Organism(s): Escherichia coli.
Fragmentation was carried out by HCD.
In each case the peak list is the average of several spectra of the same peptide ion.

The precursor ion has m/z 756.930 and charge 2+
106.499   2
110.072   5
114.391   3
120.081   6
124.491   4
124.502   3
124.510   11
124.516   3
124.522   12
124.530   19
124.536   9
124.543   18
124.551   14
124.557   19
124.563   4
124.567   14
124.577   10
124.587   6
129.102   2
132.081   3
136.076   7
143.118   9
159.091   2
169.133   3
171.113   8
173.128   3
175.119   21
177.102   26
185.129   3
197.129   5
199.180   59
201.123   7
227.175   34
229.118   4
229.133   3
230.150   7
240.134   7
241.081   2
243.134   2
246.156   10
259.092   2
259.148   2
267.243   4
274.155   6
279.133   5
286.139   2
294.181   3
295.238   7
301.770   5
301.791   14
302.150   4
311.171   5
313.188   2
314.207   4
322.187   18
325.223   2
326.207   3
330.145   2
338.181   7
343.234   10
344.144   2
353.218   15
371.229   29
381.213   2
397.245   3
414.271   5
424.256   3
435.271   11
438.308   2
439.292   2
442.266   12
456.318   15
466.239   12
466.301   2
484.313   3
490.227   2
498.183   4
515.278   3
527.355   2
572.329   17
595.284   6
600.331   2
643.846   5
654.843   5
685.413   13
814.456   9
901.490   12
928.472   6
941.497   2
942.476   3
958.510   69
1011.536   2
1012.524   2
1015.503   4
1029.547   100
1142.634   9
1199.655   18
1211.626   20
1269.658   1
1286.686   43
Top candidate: LLSGIAGSELHIFR
P(correct): 99%
PTMs: none
Calculated mass: 1511.8460 Da
Share of listed intensity explained: 59%
Backbone bonds with an ion: 12 of 13
Protein match: 2-hydroxy-6-oxononadienedioate/2-hydroxy-6-oxononatrienedioate hydrolase (mhpC, P77044)
Taxon: Escherichia coli
What each peak is: 110.072 Imm-H; 120.081 Imm-F; 143.118 GI-CO internal; 171.113 GI internal; 173.128 LS-CO internal; 175.119 y1; 185.129 IA internal; 199.180 a2; 201.123 LS internal; 227.175 b2; 243.134 EL internal; 314.207 b3; 322.187 y2; 343.234 a4; 353.218 b4-H2O; 371.229 b4; 435.271 y3; 456.318 a5; 466.301 b5-H2O; 484.313 b5; 515.278 y9++; 572.329 y4; 600.331 y11++; 643.846 y12++; 685.413 y5; 814.456 y6; 901.490 y7; 958.510 y8; 1011.536 y9-H2O; 1012.524 y9-NH3; 1029.547 y9; 1142.634 y10; 1199.655 y11; 1269.658 y12-NH3; 1286.686 y12